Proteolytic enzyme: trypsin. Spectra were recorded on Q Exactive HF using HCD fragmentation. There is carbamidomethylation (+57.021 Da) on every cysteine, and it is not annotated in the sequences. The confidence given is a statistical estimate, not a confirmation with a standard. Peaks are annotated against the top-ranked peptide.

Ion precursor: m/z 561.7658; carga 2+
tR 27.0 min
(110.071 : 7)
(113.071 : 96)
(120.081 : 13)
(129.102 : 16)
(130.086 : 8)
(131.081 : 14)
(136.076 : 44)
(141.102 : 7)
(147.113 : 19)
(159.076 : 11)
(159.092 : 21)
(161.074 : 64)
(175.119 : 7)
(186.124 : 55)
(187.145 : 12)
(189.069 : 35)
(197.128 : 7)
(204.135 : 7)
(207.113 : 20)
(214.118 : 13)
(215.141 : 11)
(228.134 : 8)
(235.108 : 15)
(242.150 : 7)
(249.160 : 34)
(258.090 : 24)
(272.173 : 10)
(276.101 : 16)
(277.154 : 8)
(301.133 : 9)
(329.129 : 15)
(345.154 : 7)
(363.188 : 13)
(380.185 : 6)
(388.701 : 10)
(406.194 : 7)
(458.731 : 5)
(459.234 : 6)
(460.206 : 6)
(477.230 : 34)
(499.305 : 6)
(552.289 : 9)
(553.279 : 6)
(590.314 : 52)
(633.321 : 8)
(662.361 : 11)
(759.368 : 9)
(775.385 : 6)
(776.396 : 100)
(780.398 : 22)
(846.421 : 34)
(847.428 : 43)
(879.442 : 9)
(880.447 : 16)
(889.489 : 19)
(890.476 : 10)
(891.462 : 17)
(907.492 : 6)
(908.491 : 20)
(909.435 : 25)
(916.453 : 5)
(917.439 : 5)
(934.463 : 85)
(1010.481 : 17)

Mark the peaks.
| m/z | ion |
|---|---|
| 147.113 | y1 +K |
| 363.188 | y3 +SE |
| 477.230 | y4 +N |
| 590.314 | y5 +L |
| 776.396 | y6 +W |
| 388.701 | y6^2 |
| 847.428 | y7 +A |
| 934.463 | y8 +S |
| 189.069 | b2 +GM |
| 276.101 | b3 +S |
| 129.102 | y1-18 |
| 130.086 | y1-17 |
| 460.206 | y4-17 |
| 759.368 | y6-17 |
| 380.185 | y6-17^2 |
| 916.453 | y8-18 |
| 917.439 | y8-17 |
| 458.731 | y8-18^2 |
| 258.090 | b3-18 |
| 329.129 | b4-18 |
| 161.074 | a2 |
| 131.081 | internal-SA-28 |
| 159.076 | internal-SA |
| 228.134 | internal-LN |
| 345.154 | internal-SAW |
| 159.092 | W immonium |

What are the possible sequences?
  GMSAWLNSEK (confidence 99%)

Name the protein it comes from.
Ezrin a (ezra, A0A8D3BPD3), residues 141 to 150 (not unique: other genes encoding it, 1).

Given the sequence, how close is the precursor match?
Taking 561.7660 as the calculated m/z, the error equals -0.4 ppm.